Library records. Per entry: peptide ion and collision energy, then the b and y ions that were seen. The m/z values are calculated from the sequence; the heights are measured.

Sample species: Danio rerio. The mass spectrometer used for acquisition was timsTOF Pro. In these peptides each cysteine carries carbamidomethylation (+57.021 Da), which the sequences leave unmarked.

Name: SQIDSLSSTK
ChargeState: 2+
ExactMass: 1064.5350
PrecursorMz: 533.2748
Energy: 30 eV
mass: [850.452,737.368,422.225,248.160,622.341,335.193,216.098,535.309,531.241,444.209,978.510,644.325]
abundance: [100,89,33,28,28,26,18,17,17,16,12,5]
annotation: ["y8","y7","y4","y2","y6","y3","b2","y5","b5","b4","y9","b6"]

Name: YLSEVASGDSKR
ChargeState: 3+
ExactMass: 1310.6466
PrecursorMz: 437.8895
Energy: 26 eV
mass: [649.326,720.363,819.432,325.167,518.257,277.155,360.685,562.294,505.273,364.187,390.246]
abundance: [100,74,73,70,63,61,55,52,51,45,28]
annotation: ["y6","y7","y8","y6^2+","y10^2+","b2","y7^2+","y5","y4","b3","y3"]

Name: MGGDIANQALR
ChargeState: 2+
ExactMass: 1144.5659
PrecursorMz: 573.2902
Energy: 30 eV
mass: [601.342,785.463,545.239,1014.533,474.202,361.118,900.490,672.379,288.203,957.511,359.240,246.091,487.299]
abundance: [100,88,85,80,61,59,51,50,44,43,40,27,11]
annotation: ["y5","y7","b6","y10","b5","b4","y8","y6","y2","y9","y3","b3","y4"]